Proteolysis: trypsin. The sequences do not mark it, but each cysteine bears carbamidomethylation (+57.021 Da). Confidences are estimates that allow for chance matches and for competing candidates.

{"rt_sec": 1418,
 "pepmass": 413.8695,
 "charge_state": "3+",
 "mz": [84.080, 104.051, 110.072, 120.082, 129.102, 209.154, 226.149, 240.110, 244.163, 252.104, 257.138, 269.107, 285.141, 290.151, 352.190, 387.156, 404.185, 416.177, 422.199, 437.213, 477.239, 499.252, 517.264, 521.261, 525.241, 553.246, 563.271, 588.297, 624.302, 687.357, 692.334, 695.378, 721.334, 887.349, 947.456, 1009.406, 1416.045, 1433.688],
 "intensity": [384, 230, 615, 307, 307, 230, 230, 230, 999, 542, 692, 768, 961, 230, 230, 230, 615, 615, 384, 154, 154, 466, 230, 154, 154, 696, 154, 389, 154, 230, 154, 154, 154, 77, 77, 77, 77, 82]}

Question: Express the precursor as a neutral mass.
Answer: 1238.587 Da. Working: subtract the proton mass 1.00728 from the m/z, then multiply by 3.

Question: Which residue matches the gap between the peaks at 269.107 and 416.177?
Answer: Subtraction gives 147.070, which matches the residue mass of phenylalanine (F) (147.068).

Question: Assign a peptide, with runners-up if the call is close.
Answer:
- MHFHVAEGSPK (prob. 99%)

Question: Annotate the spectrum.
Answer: imm K-NH3 (84.080) | imm M (104.051) | imm H (110.072) | imm F (120.082) | y1-H2O (129.102) | y2 (244.163) | b2 (269.107) | b3 (416.177) | internal HFH (422.199) | internal HVAE (437.213) | y9-H2O 2+ (477.239) | y5-H2O (499.252) | y5 (517.264) | internal HFHV (521.261) | a4 (525.241) | b4 (553.246) | y6 (588.297) | y7 (687.357)

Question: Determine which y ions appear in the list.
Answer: y2, y5, y6 and y7.

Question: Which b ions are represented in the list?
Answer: b2, b3 and b4.